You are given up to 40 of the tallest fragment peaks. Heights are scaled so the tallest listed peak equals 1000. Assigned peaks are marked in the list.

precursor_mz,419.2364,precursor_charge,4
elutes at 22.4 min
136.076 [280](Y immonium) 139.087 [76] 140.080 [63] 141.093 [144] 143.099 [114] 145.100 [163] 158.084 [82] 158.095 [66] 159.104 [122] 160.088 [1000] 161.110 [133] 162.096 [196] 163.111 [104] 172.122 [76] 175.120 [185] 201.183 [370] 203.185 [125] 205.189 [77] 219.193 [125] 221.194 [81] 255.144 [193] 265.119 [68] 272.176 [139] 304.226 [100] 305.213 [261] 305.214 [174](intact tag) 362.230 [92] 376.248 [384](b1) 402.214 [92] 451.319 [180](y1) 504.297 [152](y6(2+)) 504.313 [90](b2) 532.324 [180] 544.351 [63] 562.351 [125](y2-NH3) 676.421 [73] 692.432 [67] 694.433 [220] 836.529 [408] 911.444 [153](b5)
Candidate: [+304.2054]-AQYEDIAQK[+304.2054]
Posterior probability: 0.99
Elemental formula: C60[13C]14H120N18[15N]2O23
Calculated mass: 1672.9246 Da
Precursor error: -4.8 ppm
Measured neutral mass: 1672.916 Da
Order taken from the database: E4-D5, I6-Q8

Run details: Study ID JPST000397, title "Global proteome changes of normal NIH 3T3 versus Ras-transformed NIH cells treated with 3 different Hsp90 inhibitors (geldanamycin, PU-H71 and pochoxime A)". The sample was sourced from Mus musculus. Sample details: material: cultured fibroblast cells; time: 24 h treatment; medium: DMEM with 10% fetal bovine serum; mixed in run: normal NIH-3T3 and Ras-transformed NIH-3T3 cells treated with vehicle (DMSO), geldanamycin, PU-H71 or pochoxime A. The proteins had been digested by trypsin. MS instrument: TripleTOF 5600.